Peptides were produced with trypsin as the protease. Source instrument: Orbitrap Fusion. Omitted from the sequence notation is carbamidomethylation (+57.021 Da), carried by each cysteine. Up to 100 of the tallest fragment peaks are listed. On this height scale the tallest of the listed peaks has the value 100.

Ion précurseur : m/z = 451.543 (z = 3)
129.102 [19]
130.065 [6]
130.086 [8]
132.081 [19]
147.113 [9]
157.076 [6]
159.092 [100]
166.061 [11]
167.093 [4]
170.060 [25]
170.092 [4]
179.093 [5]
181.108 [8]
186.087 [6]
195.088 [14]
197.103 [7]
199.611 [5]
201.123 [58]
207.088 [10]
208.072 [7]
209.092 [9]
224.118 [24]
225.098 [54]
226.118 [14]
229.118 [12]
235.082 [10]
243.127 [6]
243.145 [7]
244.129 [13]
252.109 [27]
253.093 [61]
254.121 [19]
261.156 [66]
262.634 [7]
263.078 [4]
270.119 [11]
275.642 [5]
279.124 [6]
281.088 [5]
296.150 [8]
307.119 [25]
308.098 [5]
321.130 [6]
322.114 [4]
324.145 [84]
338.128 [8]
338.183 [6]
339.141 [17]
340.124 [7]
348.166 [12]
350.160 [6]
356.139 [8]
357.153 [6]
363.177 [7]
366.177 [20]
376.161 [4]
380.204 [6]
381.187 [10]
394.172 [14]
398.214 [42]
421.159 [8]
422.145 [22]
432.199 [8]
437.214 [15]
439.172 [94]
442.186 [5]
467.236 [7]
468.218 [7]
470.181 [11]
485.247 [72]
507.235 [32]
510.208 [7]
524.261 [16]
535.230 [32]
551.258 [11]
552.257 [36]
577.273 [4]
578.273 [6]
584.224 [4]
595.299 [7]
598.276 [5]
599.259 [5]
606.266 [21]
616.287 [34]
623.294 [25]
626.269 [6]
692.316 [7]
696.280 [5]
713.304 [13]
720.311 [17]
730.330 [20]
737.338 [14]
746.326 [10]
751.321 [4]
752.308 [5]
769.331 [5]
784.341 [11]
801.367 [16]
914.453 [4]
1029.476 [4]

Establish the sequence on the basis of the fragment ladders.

The 3+ precursor at m/z 451.543 corresponds to a neutral mass of 1351.607 Da.

y ions in order from the C-terminus, measured from water plus a proton (19.018):
y1 147.113: +128.095 = K
y2 261.156: +114.043 = N
y3 398.214: +137.058 = H
y4 485.247: +87.033 = S
y5 616.287: +131.040 = M
y6 730.330: +114.043 = N
y7 801.367: +71.037 = A
y8 914.453: +113.086 = L/I
y9 1029.476: +115.023 = D
Remainder from the last y ion to MH+: 323.14 = maybe H + W; order not shown

From a start of one proton (1.007), the b ions read from the N-terminal end:
b2 324.145: +323.138 = maybe H + W; order not shown
b3 439.172: +115.027 = D
b4 552.257: +113.085 = L/I
b5 623.294: +71.037 = A
b6 737.338: +114.044 = N

Combined: [323.138]DLANMSHNK. These steps give only the mass of each gap. L stands for leucine or isoleucine, which have the same mass.

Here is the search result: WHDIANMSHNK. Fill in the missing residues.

WH accounts for the 323.138 gap (calc. 323.138).
Peptide mass: 1351.609 Da (calculated).

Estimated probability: 0.99
Explained peaks: 129.102 y1-H2O | 130.086 y1-NH3 | 147.113 y1 | 159.092 imm. W | 186.087 int. AN | 197.103 int. SH-CO | 199.611 y3^2+ | 201.123 int. DI-CO | 207.088 int. SH-H2O | 225.098 int. SH | 229.118 int. DI | 243.127 y4^2+ | 243.145 y2-H2O | 244.129 y2-NH3 | 252.109 int. HN | 253.093 int. HD | 261.156 y2 | 296.150 a2 | 321.130 int. SHN-H2O | 324.145 b2 | 338.128 int. MSH-H2O | 339.141 int. SHN | 356.139 int. MSH | 357.153 y6-NH3^2+ | 366.177 int. HDI | 380.204 y3-H2O | 381.187 y3-NH3 | 398.214 y3 | 421.159 b3-H2O | 437.214 int. HDIA | 439.172 b3 | 467.236 y4-H2O | 468.218 y4-NH3 | 470.181 int. NMSH | 485.247 y4 | 524.261 a4 | 552.257 b4 | 595.299 a5 | 598.276 y5-H2O | 599.259 y5-NH3 | 616.287 y5 | 623.294 b5 | 713.304 y6-NH3 | 720.311 b6-NH3 | 730.330 y6 | 737.338 b6 | 784.341 y7-NH3 | 801.367 y7 | 914.453 y8 | 1029.476 y9